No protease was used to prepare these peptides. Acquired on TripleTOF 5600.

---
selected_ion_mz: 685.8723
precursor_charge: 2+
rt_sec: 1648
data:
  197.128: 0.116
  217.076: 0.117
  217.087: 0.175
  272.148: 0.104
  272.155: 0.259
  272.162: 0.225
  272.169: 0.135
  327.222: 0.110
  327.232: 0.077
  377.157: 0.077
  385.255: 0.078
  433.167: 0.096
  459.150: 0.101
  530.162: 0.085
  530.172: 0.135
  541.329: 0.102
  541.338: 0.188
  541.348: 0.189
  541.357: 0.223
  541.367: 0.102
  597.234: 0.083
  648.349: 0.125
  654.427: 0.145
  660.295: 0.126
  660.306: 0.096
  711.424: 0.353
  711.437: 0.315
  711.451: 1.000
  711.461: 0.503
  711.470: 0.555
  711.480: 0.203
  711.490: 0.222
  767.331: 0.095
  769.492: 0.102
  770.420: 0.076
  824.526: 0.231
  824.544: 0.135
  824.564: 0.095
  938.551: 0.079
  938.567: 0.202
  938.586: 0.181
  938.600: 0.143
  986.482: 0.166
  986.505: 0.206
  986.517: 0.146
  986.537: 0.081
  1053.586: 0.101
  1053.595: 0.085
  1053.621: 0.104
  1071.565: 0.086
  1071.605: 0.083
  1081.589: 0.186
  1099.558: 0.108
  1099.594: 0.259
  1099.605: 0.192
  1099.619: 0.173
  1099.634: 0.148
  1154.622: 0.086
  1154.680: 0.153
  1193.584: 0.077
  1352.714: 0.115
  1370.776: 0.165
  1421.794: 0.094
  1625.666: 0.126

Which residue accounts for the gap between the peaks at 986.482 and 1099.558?
The gap equals 113.076 and corresponds to leucine or isoleucine (L/I), which has a residue mass of 113.084.

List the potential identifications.
#1 TDTDNLGIRIPVG [almost certain, 99%]

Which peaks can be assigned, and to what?
- y3, 272.162
- y4, 385.255
- y5, 541.348
- y6, 654.427
- y7, 711.451
- y8, 824.544
- y9, 938.586
- y10, 1053.595
- y11, 1154.680
- b2, 217.087
- b4, 433.167
- b6, 660.295
- b9, 986.482
- b10, 1099.558
- b12^2, 648.349
- b5-NH3, 530.172
- b10-H2O, 1081.589

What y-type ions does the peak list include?
y3, y4, y5, y6, y7, y8, y9, y10 and y11.

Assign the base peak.
Peak at m/z 711.451, assigned y7: the last 7 residues (GIRIPVG), charge 1+.

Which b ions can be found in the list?
b2, b4, b6, b9, b10 and b12.